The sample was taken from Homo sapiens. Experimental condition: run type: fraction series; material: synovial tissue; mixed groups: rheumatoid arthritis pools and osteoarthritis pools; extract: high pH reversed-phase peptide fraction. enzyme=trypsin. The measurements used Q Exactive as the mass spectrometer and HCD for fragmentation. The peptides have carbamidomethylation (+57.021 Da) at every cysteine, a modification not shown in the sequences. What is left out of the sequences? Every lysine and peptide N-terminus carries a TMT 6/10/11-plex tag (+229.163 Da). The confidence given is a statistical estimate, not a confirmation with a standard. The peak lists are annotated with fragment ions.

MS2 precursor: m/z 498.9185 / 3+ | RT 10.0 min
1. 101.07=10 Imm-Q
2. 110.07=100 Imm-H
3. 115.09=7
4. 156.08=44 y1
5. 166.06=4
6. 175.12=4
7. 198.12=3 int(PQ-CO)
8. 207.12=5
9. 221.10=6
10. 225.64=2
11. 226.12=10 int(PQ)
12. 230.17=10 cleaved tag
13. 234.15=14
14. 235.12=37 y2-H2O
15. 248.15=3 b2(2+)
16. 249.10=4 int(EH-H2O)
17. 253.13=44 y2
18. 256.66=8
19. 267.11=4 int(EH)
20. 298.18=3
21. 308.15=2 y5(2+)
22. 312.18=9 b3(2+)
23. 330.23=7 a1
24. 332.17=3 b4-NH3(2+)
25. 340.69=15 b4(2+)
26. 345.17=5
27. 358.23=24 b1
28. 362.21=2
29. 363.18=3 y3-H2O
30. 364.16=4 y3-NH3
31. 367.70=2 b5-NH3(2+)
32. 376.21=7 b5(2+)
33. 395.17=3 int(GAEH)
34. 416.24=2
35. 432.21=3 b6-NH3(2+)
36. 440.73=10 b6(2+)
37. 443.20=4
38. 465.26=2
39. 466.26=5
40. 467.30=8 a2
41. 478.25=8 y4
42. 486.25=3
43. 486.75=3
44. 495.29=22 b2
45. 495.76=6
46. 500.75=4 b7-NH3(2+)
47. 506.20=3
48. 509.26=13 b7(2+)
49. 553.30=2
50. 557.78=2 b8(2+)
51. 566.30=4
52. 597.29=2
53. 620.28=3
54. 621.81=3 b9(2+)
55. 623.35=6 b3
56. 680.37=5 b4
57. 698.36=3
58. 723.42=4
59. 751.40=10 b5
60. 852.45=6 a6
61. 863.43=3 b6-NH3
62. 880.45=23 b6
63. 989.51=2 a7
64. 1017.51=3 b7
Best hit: QHQGAEHPQPH
Match probability: 99%
Runners-up: none in contention
Modifications: only the fixed ones
Chemical formula: C61[13C]4H96N21[15N]O19
Error: +0.7 ppm
Backbone bonds with an ion: 10 of 10
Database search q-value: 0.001
From protein: Laminin subunit alpha-5 (LAMA5, O15230)
Cleavage: one end was not made by the enzyme
Residues the ladder does not order: none